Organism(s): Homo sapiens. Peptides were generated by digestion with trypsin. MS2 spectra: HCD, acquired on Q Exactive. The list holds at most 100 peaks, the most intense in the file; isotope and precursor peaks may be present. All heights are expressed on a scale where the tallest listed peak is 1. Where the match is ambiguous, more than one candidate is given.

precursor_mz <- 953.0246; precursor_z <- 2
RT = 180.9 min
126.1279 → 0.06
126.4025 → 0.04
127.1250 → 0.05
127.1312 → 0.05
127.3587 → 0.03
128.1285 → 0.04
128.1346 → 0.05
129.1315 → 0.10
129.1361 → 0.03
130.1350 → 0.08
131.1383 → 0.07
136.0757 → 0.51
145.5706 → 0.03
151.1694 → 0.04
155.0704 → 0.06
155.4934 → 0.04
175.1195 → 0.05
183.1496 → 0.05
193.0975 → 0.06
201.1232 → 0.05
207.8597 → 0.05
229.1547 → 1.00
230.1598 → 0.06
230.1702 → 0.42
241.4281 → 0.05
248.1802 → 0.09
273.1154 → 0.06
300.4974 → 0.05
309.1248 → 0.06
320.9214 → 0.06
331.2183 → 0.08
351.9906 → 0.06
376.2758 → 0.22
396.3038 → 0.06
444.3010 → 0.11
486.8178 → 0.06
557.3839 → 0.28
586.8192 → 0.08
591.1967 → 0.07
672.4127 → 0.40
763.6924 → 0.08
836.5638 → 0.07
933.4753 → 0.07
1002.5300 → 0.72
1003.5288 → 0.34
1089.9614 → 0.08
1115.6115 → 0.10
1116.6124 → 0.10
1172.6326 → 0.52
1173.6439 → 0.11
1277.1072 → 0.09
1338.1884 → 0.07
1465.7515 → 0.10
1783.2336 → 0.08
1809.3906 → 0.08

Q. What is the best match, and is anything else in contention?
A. (+229.16)-TIIDNTDLGYEVLPI (confident)

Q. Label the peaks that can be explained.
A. 229.15 = y2; 331.22 = b1; 444.30 = b2; 557.38 = b3; 672.41 = b4; 1002.53 = b7; 1115.61 = b8; 1172.63 = b9; 136.08 = Y immonium; 230.17 = whole tag; 126.13 = reporter; 127.13 = reporter; 127.13 = reporter; 128.13 = reporter; 128.13 = reporter; 129.13 = reporter; 129.14 = reporter; 130.14 = reporter; 131.14 = reporter; 230.16 = y2 M+1; 1003.53 = b7 M+1; 1116.61 = b8 M+1; 1173.64 = b9 M+1

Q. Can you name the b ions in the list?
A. b1, b2, b3, b4, b7, b8 and b9.